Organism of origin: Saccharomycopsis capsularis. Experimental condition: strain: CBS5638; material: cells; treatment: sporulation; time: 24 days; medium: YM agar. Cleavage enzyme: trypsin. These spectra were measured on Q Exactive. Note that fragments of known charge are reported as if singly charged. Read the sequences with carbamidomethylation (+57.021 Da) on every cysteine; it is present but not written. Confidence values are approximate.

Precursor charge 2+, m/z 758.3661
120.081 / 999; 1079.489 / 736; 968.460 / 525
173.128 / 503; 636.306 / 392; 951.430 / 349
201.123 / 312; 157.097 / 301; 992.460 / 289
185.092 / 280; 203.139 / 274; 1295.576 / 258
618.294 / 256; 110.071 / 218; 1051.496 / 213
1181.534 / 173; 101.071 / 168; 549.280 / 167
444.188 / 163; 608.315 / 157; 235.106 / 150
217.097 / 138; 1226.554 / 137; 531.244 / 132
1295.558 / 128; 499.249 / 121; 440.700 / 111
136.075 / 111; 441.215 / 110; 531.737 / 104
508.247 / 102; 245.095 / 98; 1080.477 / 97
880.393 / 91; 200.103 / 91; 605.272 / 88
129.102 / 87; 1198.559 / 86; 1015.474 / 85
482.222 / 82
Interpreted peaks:
* 203.14 = y2
* 185.09 = b2
* 499.25 = b5
* 636.31 = b6
* 880.39 = b8
* 440.70 = b8(2+)
* 951.43 = b9
* 1079.49 = b10
* 1226.55 = b11
* 482.22 = b5-NH3
* 618.29 = b6-H2O
* 531.24 = b10-H2O(2+)
* 531.74 = b10-NH3(2+)
* 605.27 = b11-NH3(2+)
* 1295.58 = b12-H2O
* 157.10 = a2
* 608.32 = a6
* 1051.50 = a10
* 1198.56 = a11
* 173.13 = internal SI-CO
* 200.10 = internal AQ
* 201.12 = internal SI
* 217.10 = internal FS-H2O
* 235.11 = internal FS
* 245.10 = internal PM[+15.9949]
* 444.19 = internal PM[+15.9949]AQ
* 101.07 = imm Q
* 110.07 = imm H
* 120.08 = imm F
Hits:
1. SPSNLHPM[+15.9949]AQFSIA | 0.98
PTMs: oxidation on M8
Error: -0.7 ppm
Matched intensity: 79%
Cleavages seen: 8 of 13
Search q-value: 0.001
Neutral mass: 1514.718 Da
Specificity: one end was not made by the enzyme
Order not fixed by the main ion series: S1-P2, S3-L5, P7-M8, I13-A14